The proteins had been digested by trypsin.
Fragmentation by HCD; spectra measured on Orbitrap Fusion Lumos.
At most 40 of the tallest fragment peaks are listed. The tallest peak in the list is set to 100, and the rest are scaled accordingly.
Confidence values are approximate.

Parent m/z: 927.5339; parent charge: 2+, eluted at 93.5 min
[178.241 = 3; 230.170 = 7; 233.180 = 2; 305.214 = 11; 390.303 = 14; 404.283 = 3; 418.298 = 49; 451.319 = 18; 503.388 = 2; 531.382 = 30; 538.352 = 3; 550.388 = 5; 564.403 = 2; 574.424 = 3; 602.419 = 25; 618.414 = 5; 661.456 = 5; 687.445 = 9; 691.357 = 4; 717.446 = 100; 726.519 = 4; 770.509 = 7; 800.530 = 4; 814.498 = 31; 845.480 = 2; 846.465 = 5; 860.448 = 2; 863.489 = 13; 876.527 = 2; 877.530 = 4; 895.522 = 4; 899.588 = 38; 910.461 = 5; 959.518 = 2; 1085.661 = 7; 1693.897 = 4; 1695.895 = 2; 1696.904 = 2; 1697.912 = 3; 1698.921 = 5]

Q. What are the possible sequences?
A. {"(+304.21)-ILSC(+47.98)GEVIHVK(+304.21)": "fairly confident, 90%"}

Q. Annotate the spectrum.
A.
ion	m/z
y1 +K(+304.21)	451.319
y2 +V	550.388
y3 +H	687.445
y4 +I	800.530
y7 +GEV	1085.661
b1 +(+304.21)-I	418.298
b2 +L	531.382
b3 +S	618.414
a1	390.303
a2	503.388
tag ion	305.214

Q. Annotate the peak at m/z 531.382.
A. The ion observed at m/z 531.382 is b2. It represents the first 2 residues (IL), charge 1+.